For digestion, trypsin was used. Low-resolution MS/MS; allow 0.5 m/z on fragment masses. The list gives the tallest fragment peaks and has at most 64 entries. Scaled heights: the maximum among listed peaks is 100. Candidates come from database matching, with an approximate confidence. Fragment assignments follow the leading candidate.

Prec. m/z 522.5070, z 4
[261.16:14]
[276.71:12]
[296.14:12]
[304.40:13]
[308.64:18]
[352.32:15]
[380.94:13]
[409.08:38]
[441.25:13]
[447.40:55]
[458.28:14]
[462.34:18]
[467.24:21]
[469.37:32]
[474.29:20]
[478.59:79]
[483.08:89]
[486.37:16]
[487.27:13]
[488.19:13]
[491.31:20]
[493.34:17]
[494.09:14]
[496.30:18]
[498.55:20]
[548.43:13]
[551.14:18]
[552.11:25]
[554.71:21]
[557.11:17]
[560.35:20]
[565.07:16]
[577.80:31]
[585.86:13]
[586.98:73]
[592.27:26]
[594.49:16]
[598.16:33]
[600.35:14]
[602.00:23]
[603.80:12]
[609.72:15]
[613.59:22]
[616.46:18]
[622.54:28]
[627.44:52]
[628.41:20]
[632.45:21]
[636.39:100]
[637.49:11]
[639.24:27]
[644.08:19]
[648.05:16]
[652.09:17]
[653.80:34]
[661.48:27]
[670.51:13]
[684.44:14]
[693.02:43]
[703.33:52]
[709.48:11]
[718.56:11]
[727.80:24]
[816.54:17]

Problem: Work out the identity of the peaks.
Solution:
| m/z | ion |
|---|---|
| 261.16 | y_2 |
| 296.14 | b_3 |
| 409.08 | b_4 |
| 447.40 | y_12 3+ |
| 469.37 | y_4 |
| 586.98 | b_11 2+ |
| 598.16 | y_16 3+ or y_5-H2O |
| 602.00 | y_11 2+ |
| 616.46 | y_5 |
| 627.44 | b_12-H2O 2+ |
| 636.39 | b_12 2+ |
| 670.51 | y_12 2+ |
| 693.02 | b_13 2+ |
| 703.33 | y_6 |
| 816.54 | y_7 |

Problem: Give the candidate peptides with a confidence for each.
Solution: TGHITTHHTDAVLSM[+15.9949]AHNK, almost certain

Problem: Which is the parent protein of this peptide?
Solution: Periodic tryptophan protein 1 (PWP1, P21304), residues 278 to 296.

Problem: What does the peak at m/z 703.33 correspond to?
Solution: The identity of the m/z 703.33 peak is y_6: the last 6 residues (SMAHNK), charge 1+.

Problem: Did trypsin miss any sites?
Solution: Missed sites: 0.

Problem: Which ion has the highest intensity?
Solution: The m/z 636.39 peak is b_12 2+, meaning the first 12 residues (TGHITTHHTDAV), charge 2+.